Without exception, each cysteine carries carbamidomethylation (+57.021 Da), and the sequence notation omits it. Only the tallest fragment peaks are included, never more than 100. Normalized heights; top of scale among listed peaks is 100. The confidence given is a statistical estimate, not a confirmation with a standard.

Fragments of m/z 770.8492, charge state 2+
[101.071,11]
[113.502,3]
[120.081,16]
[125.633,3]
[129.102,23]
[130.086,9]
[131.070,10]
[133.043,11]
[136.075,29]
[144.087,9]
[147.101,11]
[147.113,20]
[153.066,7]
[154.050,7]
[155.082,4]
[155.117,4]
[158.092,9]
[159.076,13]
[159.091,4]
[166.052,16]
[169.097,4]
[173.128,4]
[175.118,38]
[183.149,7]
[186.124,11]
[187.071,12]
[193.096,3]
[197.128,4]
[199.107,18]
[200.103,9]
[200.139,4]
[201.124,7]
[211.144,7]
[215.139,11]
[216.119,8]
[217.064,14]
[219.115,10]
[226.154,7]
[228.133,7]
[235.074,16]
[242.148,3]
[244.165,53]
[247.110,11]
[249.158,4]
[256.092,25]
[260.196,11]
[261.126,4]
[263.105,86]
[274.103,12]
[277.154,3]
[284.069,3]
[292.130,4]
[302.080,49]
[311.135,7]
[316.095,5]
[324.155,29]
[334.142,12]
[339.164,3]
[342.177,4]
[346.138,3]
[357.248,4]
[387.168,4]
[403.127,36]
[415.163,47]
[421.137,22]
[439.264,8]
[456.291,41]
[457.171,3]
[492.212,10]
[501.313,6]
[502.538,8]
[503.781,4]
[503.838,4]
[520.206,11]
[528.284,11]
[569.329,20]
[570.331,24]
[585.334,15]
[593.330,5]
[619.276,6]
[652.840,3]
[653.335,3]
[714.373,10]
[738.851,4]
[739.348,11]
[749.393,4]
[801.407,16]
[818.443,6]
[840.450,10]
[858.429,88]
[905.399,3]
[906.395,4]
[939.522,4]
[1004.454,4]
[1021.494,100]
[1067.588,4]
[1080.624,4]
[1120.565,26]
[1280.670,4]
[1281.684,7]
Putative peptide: DASM[+15.9949]VYGSEEPLAR
P(correct): 0.99
Lower-ranked matches: nothing close
Theoretical neutral mass: 1539.6875 Da
Explained intensity: 39%
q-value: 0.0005
From protein: Myeloperoxidase (MPO, P05164)
Position in protein: 338-351
Species: Homo sapiens
Residues the ladder does not order: D1-A2, P11-A13
Peak annotations: [(175.118, "y(1) +R"), (456.291, "y(4) +PLA"), (585.334, "y(5) +E"), (714.373, "y(6) +E"), (801.407, "y(7) +S"), (858.429, "y(8) +G"), (1021.494, "y(9) +Y"), (1120.565, "y(10) +V"), (187.071, "b(2) +DA"), (274.103, "b(3) +S"), (421.137, "b(4) +M[+15.9949]"), (520.206, "b(5) +V"), (158.092, "y(1)-NH3"), (439.264, "y(4)-NH3"), (256.092, "b(3)-H2O"), (403.127, "b(4)-H2O"), (159.076, "a(2)"), (492.212, "a(5)"), (738.851, "parent-CH4SO²⁺"), (334.142, "internal-SM[+15.9949]V"), (136.075, "Imm-Y")]

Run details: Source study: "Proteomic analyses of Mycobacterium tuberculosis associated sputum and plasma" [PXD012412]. The study's record names Mycobacterium tuberculosis and Homo sapiens. Experimental condition: extract: FASP tryptic digest. The enzyme used for digestion was trypsin. Acquired on Q Exactive with HCD.